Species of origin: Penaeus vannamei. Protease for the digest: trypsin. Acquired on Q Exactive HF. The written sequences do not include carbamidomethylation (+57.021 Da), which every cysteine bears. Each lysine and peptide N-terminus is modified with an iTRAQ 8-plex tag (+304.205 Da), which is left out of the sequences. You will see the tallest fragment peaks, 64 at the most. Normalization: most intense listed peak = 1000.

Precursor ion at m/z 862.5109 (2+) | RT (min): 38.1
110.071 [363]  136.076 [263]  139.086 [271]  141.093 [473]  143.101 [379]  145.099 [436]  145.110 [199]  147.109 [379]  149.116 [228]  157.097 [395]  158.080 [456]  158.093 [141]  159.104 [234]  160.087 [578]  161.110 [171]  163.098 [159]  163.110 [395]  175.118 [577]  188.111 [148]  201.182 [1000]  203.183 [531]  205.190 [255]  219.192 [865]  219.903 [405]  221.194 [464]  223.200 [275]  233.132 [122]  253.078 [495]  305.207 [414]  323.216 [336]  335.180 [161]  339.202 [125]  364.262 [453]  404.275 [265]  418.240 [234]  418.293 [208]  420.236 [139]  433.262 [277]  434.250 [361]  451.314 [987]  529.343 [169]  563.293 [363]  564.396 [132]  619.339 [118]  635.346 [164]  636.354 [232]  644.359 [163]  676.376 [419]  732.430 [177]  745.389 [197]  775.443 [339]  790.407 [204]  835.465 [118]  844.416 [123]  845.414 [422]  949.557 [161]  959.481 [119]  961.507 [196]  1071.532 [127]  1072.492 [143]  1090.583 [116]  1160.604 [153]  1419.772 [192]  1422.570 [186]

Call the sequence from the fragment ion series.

Precursor neutral mass is 1723.007 Da (m/z 862.5109, charge state 2+).

The y series is read from the C-terminus and starts from water plus a proton (19.018):
y1 451.314: +432.296 = K(+304.21)
y2 564.396: +113.082 = L/I
y(n) 949.557: +385.161 = an open gap
How far from the last y ion to MH+? 774.46 = an open gap

Reading from the N-terminal end, the b series starts at a proton (1.007):
b1 434.250: +433.243 = E with the terminal +304.21
b2 563.293: +129.043 = E
b3 676.376: +113.083 = L/I
b4 775.443: +99.067 = V
b(n) 961.507: +186.064 = maybe W, or A + D, or E + G; order not shown
b(n) 1160.604: +199.097 = maybe A + Q; order not shown
Step from the last b ion to MH+ less water: 545.40 = maybe K(+304.21) + L/I; order not shown

Partial sequence: EELV<gap 186.064><gap 199.097>LK. Read L as L or I.

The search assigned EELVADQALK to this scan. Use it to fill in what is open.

AD accounts for the 186.064 gap (calc. 186.064).
QA accounts for the 199.097 gap (calc. 199.096).
The whole peptide comes to 1722.998 Da, against 1723.007 measured.

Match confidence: almost certain, 99%
Fragment assignments: {"451.31": "y1", "564.40": "y2", "949.56": "y6", "434.25": "b1", "563.29": "b2", "676.38": "b3", "775.44": "b4", "961.51": "b6", "1160.60": "b8", "305.21": "whole tag"}